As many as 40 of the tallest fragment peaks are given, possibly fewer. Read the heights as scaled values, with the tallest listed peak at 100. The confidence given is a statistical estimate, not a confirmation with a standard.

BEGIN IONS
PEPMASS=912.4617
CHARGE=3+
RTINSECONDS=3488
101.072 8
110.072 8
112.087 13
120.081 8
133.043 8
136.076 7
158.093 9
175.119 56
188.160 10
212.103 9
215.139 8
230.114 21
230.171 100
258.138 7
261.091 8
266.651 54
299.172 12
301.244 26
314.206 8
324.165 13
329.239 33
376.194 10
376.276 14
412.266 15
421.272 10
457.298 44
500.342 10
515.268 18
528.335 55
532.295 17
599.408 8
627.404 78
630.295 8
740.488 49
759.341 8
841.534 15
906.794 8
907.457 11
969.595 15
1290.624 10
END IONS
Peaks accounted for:
175.119 → y1 +R
532.295 → y4 +NSR
266.651 → y4++
324.165 → y5++ +D
329.239 → b1 +(tmt)-V
457.298 → b2 +Q
528.335 → b3 +A
627.404 → b4 +V
740.488 → b5 +I
841.534 → b6 +T
969.595 → b7 +Q
158.093 → y1-NH3
515.268 → y4-NH3
258.138 → y4-NH3++
630.295 → y5-NH3
759.341 → y6-NH3
301.244 → a1
500.342 → a3
599.408 → a4
906.794 → parent-NH3+++
212.103 → int(TQ-H2O)
215.139 → int(IT)
230.114 → int(TQ)
261.091 → int(ME)
299.172 → int(QAV)
314.206 → int(VIT)
101.072 → immonium Q
112.087 → immonium R-NH3
133.043 → immonium C(cam)
230.171 → whole tag
Hits:
1. (tmt)-VQAVITQMEEVC(cam)QTIEDNSRR 0.99
Monoisotopic mass: 2734.3581 Da; Backbone bonds with an ion: 10 of 20; Protein's organism: Mus musculus; Neutral mass: 2734.363 Da; Residues the ladder does not order: M8-E16, N18-R20

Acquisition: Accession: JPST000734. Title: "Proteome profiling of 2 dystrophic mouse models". The origin of the sample is Mus musculus. Protease: trypsin. Precursors were fragmented using HCD; instrument: Q Exactive.